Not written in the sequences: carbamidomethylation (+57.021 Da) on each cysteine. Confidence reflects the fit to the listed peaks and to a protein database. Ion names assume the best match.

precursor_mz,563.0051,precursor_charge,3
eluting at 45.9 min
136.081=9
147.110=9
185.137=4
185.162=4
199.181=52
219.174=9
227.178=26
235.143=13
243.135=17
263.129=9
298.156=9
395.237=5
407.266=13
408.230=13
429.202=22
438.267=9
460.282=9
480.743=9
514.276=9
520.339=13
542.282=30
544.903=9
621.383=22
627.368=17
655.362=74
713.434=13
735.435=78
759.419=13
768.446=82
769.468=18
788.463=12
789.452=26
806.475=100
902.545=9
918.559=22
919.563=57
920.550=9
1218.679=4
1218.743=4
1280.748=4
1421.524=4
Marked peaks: 147.110 is y1 +K; 407.266 is y3 +LF; 520.339 is y4 +L; 735.435 is y6 +NT; 806.475 is y7 +A; 919.563 is y8 +I; 460.282 is y8^2; 227.178 is b2 +LL; 655.362 is b6; 768.446 is b7 +I; 1280.748 is b12; 788.463 is y7-18; 789.452 is y7-17; 395.237 is y7-17^2; 902.545 is y8-17; 199.181 is a2; 627.368 is a6; 243.135 is LE internal
Putative peptide: LLLEDAIIANTLLFK
Confidence: secure
PTMs: none; Elemental formula: C80H135N17O22; Precursor error: -1.9 ppm; Explained intensity: 69%; Backbone bonds with an ion: 8 of 14; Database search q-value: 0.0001; Source protein: Patellin-4 like (CEY00_Acc18832, A0A2R6QBP7); Residues whose order the peaks leave open: L3-A6, N10-T11, L13-F14

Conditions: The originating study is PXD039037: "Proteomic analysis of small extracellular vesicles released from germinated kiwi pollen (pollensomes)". The sample comes from Actinidia chinensis. Conditions of this sample: material: extracellular vesicles from pollen; treatment: germinated pollen; medium: germination medium (10% sucrose, boric acid, calcium nitrate). For digestion, trypsin was used. The peptides were measured on TripleTOF 6600.